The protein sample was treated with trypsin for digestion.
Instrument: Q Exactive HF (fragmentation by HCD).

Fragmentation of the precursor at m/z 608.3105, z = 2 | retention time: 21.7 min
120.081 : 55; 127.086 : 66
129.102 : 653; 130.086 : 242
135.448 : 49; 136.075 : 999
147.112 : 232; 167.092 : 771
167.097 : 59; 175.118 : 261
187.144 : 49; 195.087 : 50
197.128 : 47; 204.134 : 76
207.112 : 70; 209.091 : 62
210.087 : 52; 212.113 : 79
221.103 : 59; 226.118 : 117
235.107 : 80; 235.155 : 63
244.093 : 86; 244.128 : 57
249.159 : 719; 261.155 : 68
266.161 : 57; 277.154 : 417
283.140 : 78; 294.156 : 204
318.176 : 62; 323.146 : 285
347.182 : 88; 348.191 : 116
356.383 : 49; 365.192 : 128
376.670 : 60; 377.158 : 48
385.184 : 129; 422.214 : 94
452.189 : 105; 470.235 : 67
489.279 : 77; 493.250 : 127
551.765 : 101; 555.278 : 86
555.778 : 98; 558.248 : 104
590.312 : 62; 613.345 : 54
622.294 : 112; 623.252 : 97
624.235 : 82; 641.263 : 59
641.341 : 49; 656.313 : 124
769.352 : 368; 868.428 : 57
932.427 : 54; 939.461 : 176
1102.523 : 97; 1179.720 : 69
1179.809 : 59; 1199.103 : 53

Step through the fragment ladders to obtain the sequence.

In neutral form, the 2+ precursor at m/z 608.3105 has a mass of 1214.606 Da.

Beginning at water plus a proton (19.018), read the y ions from the C-terminus:
y1 147.112: +128.094 = K
y2 261.155: +114.043 = N
y3 318.176: +57.021 = G
y? 769.352: +451.176 = unidentified residues
y? 868.428: +99.076 = V
y? 939.461: +71.033 = A
y? 1102.523: +163.062 = Y
Gap from the last y ion to MH+: 113.09 = L/I

b series read N-terminus first; origin at a proton (1.007):
b2 277.154: +276.147 = possibly L/I + Y
b3 348.191: +71.037 = A
b5 641.341: +293.150 = possibly H + R

Joining the ladders at b 641.341 and y 769.352: 194.07 = H(+57.02)
Joining the ladders at b 641.341 and y 318.176: 257.10 = possibly A + W, or E + Q

Result: LYAVH[+57.0215]{257.10}GNK, incomplete where a mass is shown. Any L could be I.

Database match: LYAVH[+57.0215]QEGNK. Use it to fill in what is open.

257.10: QE, 257.101 by calculation
Calculated mass 1214.604 Da; observed 1214.606 Da.

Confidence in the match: very likely
Assignments:
- y1, 147.112
- y2, 261.155
- y3, 318.176
- y6, 769.352
- y6^2+, 385.184
- y7, 868.428
- y8, 939.461
- y8^2+, 470.235
- y9, 1102.523
- y9^2+, 551.765
- b2, 277.154
- b3, 348.191
- b5, 641.341
- y1-H2O, 129.102
- y1-NH3, 130.086
- y2-NH3, 244.128
- y5-NH3, 558.248
- y6-NH3^2+, 376.670
- a2, 249.159
- a5, 613.345
- int(YA-CO), 207.112
- int(YA), 235.107
- int(VH[+57.0215]-CO), 266.161
- int(VH[+57.0215]), 294.156
- int(H[+57.0215]Q), 323.146
- int(AVH[+57.0215]), 365.192
- int(VH[+57.0215]Q), 422.214
- int(H[+57.0215]QE), 452.189
- int(AVH[+57.0215]Q), 493.250
- immonium Y, 136.075